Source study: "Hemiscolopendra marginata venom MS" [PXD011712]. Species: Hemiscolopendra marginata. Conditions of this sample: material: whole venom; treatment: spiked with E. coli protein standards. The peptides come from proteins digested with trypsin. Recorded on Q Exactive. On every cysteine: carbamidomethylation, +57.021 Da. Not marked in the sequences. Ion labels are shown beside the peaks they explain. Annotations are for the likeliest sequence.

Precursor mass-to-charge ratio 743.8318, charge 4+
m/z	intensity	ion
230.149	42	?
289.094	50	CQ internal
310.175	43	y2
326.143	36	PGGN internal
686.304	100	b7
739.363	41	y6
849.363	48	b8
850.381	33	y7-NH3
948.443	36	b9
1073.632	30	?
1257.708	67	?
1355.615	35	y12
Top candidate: KADDGQAYVFCQYAPGGNYQDQSVYK [0.60]
Measured neutral mass: 2971.298 Da